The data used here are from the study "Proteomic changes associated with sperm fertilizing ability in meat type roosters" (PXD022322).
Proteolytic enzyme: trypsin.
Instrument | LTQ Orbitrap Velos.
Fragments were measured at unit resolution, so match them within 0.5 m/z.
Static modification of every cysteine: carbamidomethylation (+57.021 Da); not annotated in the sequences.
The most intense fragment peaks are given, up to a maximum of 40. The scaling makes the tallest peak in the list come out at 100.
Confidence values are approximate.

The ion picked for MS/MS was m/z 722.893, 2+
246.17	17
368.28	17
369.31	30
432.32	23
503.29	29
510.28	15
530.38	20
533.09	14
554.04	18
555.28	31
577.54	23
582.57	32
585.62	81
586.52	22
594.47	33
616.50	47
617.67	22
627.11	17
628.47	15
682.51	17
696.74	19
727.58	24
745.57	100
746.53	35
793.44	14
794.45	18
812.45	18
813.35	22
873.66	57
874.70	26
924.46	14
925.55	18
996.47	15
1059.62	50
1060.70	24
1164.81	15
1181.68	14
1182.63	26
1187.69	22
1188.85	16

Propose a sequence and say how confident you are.
QEQWKELASVVK - confident, 99%

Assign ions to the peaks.
y2: 246.17
b3-H2O: 368.28
b3-NH3: 369.31
y4: 432.32
y5: 503.29
y9^2: 530.38
b4-NH3: 555.28
y10^2: 594.47
y6: 616.50
y6 M+1: 617.67
b5-H2O: 682.51
y7: 745.57
y7 M+1: 746.53
b6-NH3: 812.45
y8: 873.66
y8 M+1: 874.70
b7-H2O: 924.46
b7-NH3: 925.55
b8-NH3: 996.47
y9: 1059.62
y9 M+1: 1060.70
b10-H2O: 1181.68
b10-NH3: 1182.63
y10: 1187.69
y10 M+1: 1188.85

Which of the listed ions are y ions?
y2, y4, y5, y6, y7, y8, y9 and y10.

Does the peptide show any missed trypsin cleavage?
1, on the C-terminal side of K5.